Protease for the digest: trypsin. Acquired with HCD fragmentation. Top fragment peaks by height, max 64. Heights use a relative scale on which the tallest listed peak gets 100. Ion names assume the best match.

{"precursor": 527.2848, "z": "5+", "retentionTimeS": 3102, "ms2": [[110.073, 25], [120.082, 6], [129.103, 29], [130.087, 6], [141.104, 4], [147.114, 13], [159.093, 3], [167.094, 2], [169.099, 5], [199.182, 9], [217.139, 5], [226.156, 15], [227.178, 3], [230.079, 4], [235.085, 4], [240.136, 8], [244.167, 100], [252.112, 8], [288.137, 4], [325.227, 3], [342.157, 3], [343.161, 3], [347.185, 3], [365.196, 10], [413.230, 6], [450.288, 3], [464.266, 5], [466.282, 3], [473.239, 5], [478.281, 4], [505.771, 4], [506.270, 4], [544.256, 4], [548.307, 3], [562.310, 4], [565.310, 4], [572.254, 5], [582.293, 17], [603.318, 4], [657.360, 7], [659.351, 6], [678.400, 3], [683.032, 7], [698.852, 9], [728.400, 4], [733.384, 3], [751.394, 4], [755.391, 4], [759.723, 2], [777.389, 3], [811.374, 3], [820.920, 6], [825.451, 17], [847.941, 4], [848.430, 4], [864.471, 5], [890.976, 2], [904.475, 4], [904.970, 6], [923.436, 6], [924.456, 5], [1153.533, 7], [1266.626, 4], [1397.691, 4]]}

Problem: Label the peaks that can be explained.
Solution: 147.11 (y1), 244.17 (y2), 473.24 (y4), 657.36 (y6), 728.40 (y7), 825.45 (y8), 413.23 (y8^2+), 698.85 (y13^2+), 755.39 (y14^2+), 820.92 (y15^2+), 227.18 (b2), 478.28 (b4), 678.40 (b6), 864.47 (b7), 562.31 (b9^2+), 904.48 (b15^2+), 603.32 (b15^3+), 659.35 (b17^3+), 683.03 (b18^3+), 129.10 (y1-H2O), 130.09 (y1-NH3), 226.16 (y2-H2O), 199.18 (a2), 450.29 (a4), 141.10 (internal-PA-CO), 169.10 (internal-PA), 230.08 (internal-ND), 240.14 (internal-PAA), 252.11 (internal-NH), 288.14 (internal-TW), 342.16 (internal-FGH), 343.16 (internal-IND), 365.20 (internal-LNH), 464.27 (internal-LNHV), 582.29 (internal-PAAIND), 110.07 (immonium H), 120.08 (immonium F), 159.09 (immonium W), 904.97 (b15^2+ M+1)

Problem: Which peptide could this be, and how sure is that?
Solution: ILNHVTWKMITEFGHPAAINDPK
Certainty: high
Other contenders: none